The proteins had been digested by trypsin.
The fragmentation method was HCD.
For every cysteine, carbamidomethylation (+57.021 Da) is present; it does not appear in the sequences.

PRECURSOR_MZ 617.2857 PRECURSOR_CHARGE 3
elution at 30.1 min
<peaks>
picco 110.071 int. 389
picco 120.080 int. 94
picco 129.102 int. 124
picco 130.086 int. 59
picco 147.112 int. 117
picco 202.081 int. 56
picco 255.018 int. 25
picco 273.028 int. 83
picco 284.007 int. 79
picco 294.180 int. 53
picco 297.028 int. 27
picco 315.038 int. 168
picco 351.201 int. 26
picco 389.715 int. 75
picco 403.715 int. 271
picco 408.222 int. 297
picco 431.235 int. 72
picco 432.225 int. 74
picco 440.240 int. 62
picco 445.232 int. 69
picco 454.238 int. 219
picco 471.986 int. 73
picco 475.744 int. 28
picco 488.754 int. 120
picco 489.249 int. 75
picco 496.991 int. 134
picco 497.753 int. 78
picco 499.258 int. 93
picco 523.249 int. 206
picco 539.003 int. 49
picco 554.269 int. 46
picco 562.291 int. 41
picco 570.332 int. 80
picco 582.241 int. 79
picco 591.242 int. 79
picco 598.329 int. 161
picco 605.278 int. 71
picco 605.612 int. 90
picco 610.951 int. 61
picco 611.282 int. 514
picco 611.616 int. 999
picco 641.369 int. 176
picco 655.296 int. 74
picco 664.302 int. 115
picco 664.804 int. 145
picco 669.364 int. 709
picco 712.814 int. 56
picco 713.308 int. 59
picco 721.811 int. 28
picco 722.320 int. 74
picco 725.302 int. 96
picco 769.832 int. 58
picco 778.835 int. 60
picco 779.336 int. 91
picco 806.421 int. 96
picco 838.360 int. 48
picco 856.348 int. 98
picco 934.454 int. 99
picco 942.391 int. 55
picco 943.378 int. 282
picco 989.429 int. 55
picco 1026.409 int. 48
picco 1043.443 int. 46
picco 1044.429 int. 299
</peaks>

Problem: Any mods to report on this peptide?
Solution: Yes, list deamidation on N14.

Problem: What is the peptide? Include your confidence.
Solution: RAPSSVAHTSMSDN[Deamidated]GGFK [0.99]

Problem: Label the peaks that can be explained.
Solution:
110.071	H immonium
120.080	F immonium
129.102	y1-H2O
130.086	y1-NH3
147.112	y1
294.180	y2
351.201	y3
403.715	b8^2
408.222	y4
445.232	b9-H2O^2
454.238	b9^2
488.754	b10-H2O^2
497.753	b10^2
499.258	b5
523.249	y5
554.269	b11-H2O^2
570.332	a6
582.241	y11-H2O^2
591.242	y11^2
598.329	b6
611.282	precursor-H2O^3
611.616	precursor-NH3^3
641.369	a7
655.296	b13-H2O^2
664.302	b13^2
664.804	b13^2+i
669.364	b7
712.814	b14-H2O^2
713.308	b14-NH3^2
721.811	b14^2
725.302	y7
769.832	b16-H2O^2
778.835	b16^2
779.336	b16^2+i
806.421	b8
838.360	y17-H2O^2
856.348	y8
943.378	y9
1026.409	y10-H2O
1044.429	y10

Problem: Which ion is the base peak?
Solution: m/z 611.616 corresponds to precursor-NH3^3, i.e. the whole peptide after loss of ammonia.

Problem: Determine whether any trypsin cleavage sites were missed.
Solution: 1 found, after R1.

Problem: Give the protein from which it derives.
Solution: U5 small nuclear ribonucleoprotein TSSC4 (TSSC4, Q9Y5U2), residues 106 to 123.

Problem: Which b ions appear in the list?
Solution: b5, b6, b7, b8, b9, b10, b13, b14 and b16.